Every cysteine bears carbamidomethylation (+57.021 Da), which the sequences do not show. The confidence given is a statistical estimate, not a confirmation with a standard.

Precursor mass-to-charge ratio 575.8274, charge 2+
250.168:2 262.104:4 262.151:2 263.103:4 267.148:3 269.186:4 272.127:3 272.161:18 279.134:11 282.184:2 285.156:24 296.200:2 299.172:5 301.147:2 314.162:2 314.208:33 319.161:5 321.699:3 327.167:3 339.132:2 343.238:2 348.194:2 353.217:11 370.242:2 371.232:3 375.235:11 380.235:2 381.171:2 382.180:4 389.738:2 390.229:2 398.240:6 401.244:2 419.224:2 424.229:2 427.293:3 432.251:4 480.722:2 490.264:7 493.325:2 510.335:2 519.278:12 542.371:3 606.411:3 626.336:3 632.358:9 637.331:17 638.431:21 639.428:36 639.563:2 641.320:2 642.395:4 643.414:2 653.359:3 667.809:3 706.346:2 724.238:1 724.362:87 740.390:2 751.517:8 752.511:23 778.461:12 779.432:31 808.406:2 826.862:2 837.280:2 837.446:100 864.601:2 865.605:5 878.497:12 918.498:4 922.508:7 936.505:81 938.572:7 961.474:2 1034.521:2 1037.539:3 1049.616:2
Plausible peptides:
1. TLVLSFDLSR: 0.99
Calculated monoisotopic mass: 1149.6394 Da | Precursor mass error: +0.8 ppm | Bond coverage: 6 of 9 | Species: Myxococcus xanthus | Residues the ladder does not order: T1-V3, S9-R10
Interpreted peaks: 262.151 y2 | 375.235 y3 | 490.264 y4 | 637.331 y5 | 724.362 y6 | 837.446 y7 | 419.224 y7 2+ | 314.208 b3 | 427.293 b4 | 706.346 y6-H2O | 918.498 y8-H2O | 296.200 b3-H2O | 263.103 int FD | 348.194 int LSF

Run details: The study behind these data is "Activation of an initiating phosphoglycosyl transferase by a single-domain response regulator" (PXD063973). Species of origin: Myxococcus xanthus DK 1622. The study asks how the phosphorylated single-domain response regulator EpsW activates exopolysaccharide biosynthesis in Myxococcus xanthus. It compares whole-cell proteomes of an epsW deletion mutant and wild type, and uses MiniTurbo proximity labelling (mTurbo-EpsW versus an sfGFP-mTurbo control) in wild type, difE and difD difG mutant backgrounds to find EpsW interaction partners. Conditions of this sample: strain: DK1622 background; material: cells. Digested with trypsin. MS2 spectra: HCD, acquired on Orbitrap Exploris 480.